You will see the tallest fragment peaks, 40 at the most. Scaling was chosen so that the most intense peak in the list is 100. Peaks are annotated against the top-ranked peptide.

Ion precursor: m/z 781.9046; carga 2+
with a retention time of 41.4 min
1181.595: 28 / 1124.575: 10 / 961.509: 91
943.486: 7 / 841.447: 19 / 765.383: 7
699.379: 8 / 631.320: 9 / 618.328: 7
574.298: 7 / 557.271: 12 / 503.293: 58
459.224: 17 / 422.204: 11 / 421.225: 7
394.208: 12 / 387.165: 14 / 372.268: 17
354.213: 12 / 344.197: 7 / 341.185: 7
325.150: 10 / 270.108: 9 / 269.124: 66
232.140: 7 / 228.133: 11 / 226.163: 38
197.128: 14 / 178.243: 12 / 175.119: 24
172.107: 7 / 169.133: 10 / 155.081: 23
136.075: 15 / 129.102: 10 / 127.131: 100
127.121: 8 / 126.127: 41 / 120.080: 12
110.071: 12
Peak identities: 175.119 = y1 +R; 232.140 = y2 +G; 503.293 = y5 +TAV; 765.383 = y7 +FD; 961.509 = y9 +PV; 1124.575 = y10 +Y; 1181.595 = y11 +G; 155.081 = b2 +PG; 269.124 = b3 +N; 422.204 = b5-NH3; 169.133 = int(PV-CO); 197.128 = int(PV); 228.133 = int(NL); 344.197 = int(PVF); 459.224 = int(PVFD); 120.080 = imm F; 136.075 = imm Y
Candidate: PGNLGYPVFDTAVGR
Posterior probability: 0.99
PTMs: none | Elemental formula: C71H107N19O21 | Organism: Actinosynnema pretiosum

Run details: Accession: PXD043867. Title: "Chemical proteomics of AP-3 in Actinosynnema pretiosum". The analysed material came from Actinosynnema pretiosum. Sample details: strain: ATCC 31280; material: mycelium cell lysate; genotype: wild type; extract: photoaffinity probe pull-down, streptavidin enrichment; tmt mix: dead-YNE control probe (126) and QG-YNE AP-3 probe (127). For digestion, trypsin was used. MS/MS on Orbitrap Fusion Lumos, fragmentation by HCD.